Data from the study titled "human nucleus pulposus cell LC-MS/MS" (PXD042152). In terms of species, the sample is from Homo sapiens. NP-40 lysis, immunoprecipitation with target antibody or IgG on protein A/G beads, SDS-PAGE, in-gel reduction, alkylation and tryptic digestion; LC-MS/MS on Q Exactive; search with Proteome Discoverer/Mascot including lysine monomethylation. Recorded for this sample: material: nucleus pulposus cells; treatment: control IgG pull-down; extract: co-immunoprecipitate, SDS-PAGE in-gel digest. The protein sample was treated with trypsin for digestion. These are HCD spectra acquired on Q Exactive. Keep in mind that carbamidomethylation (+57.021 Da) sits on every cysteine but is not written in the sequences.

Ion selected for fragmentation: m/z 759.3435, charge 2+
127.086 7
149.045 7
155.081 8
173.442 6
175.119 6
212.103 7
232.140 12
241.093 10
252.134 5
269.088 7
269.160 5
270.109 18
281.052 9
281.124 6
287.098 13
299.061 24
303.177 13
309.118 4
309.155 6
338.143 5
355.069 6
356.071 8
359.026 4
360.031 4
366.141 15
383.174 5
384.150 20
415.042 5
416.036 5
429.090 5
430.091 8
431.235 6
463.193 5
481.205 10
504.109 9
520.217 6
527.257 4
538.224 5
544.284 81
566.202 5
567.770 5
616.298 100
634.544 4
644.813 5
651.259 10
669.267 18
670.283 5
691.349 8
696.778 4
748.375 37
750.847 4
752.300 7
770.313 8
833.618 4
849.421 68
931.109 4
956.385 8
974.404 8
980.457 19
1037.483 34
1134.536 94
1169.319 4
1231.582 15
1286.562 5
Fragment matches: y1 +R 175.119; y2 +G 232.140; y3 +A 303.177; y5 +GA 431.235; y6 +P(ox) 544.284; y7 +F 691.349; y8 +G 748.375; y9 +T 849.421; y10 +M 980.457; y11 +G 1037.483; y12 +P 1134.536; y12^2+ 567.770; y13 +P 1231.582; y13^2+ 616.298; y14^2+ +G 644.813; b4 287.098; b5 +P 384.150; b6 +P 481.205; b7 +G 538.224; b8 +M 669.267; b9 +T 770.313; b11 +GF 974.404; y6-NH3 527.257; b4-H2O 269.088; b5-H2O 366.141; b6-H2O 463.193; b7-H2O 520.217; b8-H2O 651.259; b9-H2O 752.300; b11-H2O 956.385; internal-GP-CO 127.086; internal-GP 155.081; internal-GGP 212.103; internal-GPP 252.134; internal-GGPP 309.155; internal-PPGM 383.174
Best hit: GDGGPPGMTGFP(ox)GAAGR (99%)
Modified residues: oxidation on P12
Molecular formula: C63H96N20O22S
Precursor error: -0.3 ppm
From protein: Collagen alpha-2(I) chain (COL1A2, P08123)
Residues: 778-794